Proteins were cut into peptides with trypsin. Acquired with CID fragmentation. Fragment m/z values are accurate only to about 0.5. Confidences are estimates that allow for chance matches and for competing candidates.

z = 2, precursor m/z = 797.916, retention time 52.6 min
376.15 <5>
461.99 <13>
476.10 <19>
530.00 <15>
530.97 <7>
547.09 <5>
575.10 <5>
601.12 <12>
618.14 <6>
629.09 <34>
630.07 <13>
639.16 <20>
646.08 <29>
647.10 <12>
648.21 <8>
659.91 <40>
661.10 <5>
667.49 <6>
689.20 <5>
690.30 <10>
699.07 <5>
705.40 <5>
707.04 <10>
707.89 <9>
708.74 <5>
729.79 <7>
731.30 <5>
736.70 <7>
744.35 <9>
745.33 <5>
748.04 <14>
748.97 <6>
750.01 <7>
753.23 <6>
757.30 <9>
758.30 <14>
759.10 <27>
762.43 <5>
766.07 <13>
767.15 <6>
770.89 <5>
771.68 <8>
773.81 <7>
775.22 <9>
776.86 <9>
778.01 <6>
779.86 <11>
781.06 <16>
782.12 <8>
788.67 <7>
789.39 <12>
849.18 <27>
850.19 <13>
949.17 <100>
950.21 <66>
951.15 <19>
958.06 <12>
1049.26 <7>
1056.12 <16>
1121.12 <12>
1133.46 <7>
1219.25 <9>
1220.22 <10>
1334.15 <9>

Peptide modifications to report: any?
No, none.

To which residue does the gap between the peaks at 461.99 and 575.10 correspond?
The gap is 113.11, which matches leucine or isoleucine (L/I), residue mass 113.08.

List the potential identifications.
IYVGNVPYNISAER
Posterior probability: 0.99

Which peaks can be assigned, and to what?
- 376.15: b3
- 461.99: y4
- 530.00: b5-NH3
- 547.09: b5
- 575.10: y5
- 618.14: a6
- 629.09: b6-NH3
- 630.07: b6-NH3 isotope
- 646.08: b6
- 647.10: b6 isotope
- 659.91: y12^2+
- 689.20: y6
- 788.67: parent-H2O^2+
- 949.17: y8
- 950.21: y8 isotope
- 1133.46: b10
- 1219.25: y11

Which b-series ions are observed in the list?
b3, b5, b6 and b10.

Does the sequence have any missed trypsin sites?
None.

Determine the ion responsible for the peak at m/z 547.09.
Ion b5 is the peak at m/z 547.09: the first 5 residues (IYVGN), charge 1+.

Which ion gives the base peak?
m/z 949.17: y8, the last 8 residues (PYNISAER), charge 1+.